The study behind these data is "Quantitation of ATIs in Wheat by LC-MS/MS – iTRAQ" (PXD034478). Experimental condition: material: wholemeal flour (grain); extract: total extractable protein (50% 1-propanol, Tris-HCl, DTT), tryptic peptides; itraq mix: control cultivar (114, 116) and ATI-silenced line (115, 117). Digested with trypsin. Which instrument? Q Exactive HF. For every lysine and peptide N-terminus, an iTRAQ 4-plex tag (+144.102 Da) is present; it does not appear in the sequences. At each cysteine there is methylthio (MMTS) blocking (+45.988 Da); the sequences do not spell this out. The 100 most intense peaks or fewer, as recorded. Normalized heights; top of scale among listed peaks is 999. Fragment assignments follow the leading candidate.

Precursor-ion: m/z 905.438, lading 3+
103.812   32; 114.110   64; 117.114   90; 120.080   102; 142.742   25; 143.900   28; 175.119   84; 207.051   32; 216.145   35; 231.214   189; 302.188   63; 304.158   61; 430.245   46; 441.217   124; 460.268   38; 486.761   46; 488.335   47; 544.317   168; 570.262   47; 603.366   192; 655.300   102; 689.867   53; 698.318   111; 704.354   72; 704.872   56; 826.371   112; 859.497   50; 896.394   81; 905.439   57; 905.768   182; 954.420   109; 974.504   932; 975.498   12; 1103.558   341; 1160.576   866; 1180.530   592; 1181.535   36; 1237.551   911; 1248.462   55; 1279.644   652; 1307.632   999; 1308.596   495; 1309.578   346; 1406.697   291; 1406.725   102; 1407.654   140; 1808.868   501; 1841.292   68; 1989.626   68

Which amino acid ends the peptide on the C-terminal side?
Arginine, i.e. R.

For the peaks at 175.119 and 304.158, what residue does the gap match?
The residue mass of glutamate (E) is 129.043, which matches the gap of 129.039.

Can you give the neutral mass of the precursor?
2713.292 Da, the result of (m/z minus 1.00728) times 3.

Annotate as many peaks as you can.
y1	175.119
y2	304.158
y3	441.217
y4	570.262
y5	698.318
y6	826.371
y7	954.420
y9	1180.530
y10	1237.551
y11	1308.596
y12	1407.654
b1	216.145
b2	488.335
b3	603.366
b3²⁺	302.188
b5	859.497
b5²⁺	430.245
b6	974.504
b7	1103.558
b8	1160.576
b9	1307.632
b10	1406.725
a9	1279.644
prec³⁺	905.439
imm(F)	120.080
reporter	114.110
reporter	117.114
prec³⁺ iso1	905.768
y9 iso1	1181.535

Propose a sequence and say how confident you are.
AKDQQDEGFVAGPEQQQEHER
Estimated probability: 99%
Next best: none

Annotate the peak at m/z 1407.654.
m/z 1407.654 is identified as y12, representing the last 12 residues (VAGPEQQQEHER), charge 1+.

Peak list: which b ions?
b1, b2, b3, b5, b6, b7, b8, b9 and b10.